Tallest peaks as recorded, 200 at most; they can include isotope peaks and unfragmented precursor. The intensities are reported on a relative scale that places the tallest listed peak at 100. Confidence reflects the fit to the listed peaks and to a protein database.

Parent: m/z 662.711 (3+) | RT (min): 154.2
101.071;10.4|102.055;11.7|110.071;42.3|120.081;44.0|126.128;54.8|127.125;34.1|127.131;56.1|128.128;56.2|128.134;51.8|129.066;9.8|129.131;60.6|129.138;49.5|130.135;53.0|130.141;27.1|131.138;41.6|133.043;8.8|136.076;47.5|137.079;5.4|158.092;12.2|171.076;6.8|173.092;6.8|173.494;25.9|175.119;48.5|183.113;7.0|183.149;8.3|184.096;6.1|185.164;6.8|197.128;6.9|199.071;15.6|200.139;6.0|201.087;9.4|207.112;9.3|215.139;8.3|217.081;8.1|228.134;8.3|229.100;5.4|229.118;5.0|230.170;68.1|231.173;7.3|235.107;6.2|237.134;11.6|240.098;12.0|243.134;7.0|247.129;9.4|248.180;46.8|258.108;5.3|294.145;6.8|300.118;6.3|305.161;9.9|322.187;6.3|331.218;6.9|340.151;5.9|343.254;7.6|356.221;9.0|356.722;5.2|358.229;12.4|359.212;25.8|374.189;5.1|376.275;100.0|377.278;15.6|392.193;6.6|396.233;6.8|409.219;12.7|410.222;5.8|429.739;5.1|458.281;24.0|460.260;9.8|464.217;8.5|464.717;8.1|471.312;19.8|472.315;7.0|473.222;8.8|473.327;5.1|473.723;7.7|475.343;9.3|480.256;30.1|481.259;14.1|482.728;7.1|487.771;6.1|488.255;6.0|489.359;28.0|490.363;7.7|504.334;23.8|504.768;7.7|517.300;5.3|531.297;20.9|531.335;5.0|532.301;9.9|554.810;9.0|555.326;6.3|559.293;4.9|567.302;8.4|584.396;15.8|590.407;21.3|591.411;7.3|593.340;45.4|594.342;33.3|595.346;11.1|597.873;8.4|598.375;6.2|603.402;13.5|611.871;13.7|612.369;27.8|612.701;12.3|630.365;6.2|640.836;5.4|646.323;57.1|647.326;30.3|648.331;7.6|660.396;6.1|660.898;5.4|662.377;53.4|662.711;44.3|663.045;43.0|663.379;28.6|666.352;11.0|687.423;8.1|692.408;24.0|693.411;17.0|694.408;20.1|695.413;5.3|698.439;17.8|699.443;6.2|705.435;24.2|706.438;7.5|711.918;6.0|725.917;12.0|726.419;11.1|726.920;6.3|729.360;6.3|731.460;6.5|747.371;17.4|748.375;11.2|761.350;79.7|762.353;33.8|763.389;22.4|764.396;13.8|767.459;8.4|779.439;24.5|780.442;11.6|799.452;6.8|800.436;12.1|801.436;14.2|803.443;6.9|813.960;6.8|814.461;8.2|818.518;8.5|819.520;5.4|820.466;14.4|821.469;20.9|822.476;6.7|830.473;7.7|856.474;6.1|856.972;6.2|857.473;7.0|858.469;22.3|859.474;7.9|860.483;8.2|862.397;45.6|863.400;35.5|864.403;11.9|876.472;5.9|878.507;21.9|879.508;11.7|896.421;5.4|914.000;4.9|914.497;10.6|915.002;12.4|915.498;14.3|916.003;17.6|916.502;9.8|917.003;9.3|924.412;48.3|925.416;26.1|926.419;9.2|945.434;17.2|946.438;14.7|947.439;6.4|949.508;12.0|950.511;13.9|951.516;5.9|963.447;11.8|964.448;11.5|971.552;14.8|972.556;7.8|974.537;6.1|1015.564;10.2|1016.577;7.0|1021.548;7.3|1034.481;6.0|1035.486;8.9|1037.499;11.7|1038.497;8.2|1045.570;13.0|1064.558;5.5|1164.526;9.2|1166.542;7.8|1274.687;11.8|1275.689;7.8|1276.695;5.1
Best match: [+229.1629]-QLLNC[+57.0215]LHVITLYNR
Posterior probability: 99%
Mods: a TMT 6/10/11-plex tag on the N-terminus and carbamidomethylation on C5
Molecular formula: C86[13C]4H149N24[15N]O23S
Explained intensity: 34%
Backbone bonds with an ion: 10 of 13
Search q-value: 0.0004
Precursor neutral mass: 1985.111 Da
Order not shown by the fragments: T10-N13
Interpreted peaks:
- 101.071: immonium Q
- 110.071: immonium H
- 126.128: reporter
- 127.125: reporter
- 127.131: reporter
- 128.128: reporter
- 128.134: reporter
- 129.131: reporter
- 129.138: reporter
- 130.135: reporter
- 130.141: reporter
- 131.138: reporter
- 133.043: immonium C(cam)
- 136.076: immonium Y
- 137.079: immonium Y M+1
- 158.092: y1-NH3
- 175.119: y1
- 230.170: whole tag
- 231.173: whole tag M+1
- 358.229: b1
- 471.312: b2
- 472.315: b2 M+1
- 554.810: b7++
- 584.396: b3
- 662.711: precursor+++
- 663.045: precursor+++ M+1
- 663.379: precursor+++ M+2
- 666.352: y5
- 698.439: b4
- 699.443: b4 M+1
- 779.439: y6
- 780.442: y6 M+1
- 830.473: a5
- 858.469: b5
- 859.474: b5 M+1
- 860.483: b5 M+2
- 878.507: y7
- 879.508: y7 M+1
- 971.552: b6
- 972.556: b6 M+1
- 1015.564: y8
Looks chimeric with: [+229.1629]-ETADTDTAEQVIASFR [z=3] - y2 322.187, y3 409.219, b2 460.260, y4 480.256, b3 531.297, y5 593.340, b4 646.323, y6 692.408, b5 747.371, y7 820.466, b6 862.397, y8 949.508, b7 963.447, b8 1034.481

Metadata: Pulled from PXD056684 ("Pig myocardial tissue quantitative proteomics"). The sample was obtained from Sus scrofa domesticus. The sample: strain: Large White; material: myocardial tissue. Protein cleavage by trypsin. These are HCD spectra acquired on Orbitrap Fusion.